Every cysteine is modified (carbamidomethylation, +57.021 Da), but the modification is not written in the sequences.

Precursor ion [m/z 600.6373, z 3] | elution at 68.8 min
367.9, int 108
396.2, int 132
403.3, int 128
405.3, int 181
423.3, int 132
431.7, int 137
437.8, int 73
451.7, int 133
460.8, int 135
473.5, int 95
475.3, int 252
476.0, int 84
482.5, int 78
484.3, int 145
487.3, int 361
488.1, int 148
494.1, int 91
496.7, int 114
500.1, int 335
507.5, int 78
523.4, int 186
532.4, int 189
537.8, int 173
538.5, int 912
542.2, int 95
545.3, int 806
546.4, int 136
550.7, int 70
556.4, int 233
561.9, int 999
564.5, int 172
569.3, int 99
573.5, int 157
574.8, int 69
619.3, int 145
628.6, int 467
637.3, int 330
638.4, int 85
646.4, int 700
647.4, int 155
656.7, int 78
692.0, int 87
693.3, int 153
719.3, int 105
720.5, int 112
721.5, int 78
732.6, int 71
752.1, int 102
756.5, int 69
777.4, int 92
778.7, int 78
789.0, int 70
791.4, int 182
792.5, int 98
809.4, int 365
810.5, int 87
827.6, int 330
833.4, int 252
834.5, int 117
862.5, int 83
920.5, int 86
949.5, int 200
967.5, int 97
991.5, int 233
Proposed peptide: DVKYMPVSAYTGQNVK
Match confidence: secure, 99%
Chemical formula: C80H126N20O25S
Precursor error: -1.3 ppm
Explained intensity: 45%
Bonds covered: 8 of 15
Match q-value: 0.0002
Order not shown by the fragments: D1-M5, G12-V15
Fragment assignments: y5+ = 545.3, y6+ = 646.4, b11++ = 628.6, y7+ = 809.4, b9-H2O++ = 487.3, b5+ = 637.3, b15++ = 827.6, b7+ = 833.4, b9+ = 991.5, y7-H2O+ = 791.4, y7++ = 405.3, y6+ iso1 = 647.4, y9++ = 484.3, b5-H2O+ or b11-H2O++ = 619.3, y5+ iso1 = 546.4, b8++ = 460.8, b7+ iso1 = 834.5, b6++ = 367.9, y7-H2O+ iso1 = 792.5, y9+ = 967.5, y7+ iso1 = 810.5, b8+ = 920.5, b5+ iso1 = 638.4

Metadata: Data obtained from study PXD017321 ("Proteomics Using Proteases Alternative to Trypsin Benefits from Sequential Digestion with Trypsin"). organism=Schizosaccharomyces pombe OY26. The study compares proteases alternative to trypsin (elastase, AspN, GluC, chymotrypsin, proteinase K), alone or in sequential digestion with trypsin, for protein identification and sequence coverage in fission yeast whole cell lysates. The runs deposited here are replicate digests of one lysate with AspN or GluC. Sample conditions: strain: oy26; material: whole cell lysate; extract: in-gel digest with AspN. Protease: Asp-N. The instrument in this experiment was LTQ Orbitrap Elite; ions were fragmented by CID. MS2 resolution: low (0.5 m/z tolerance).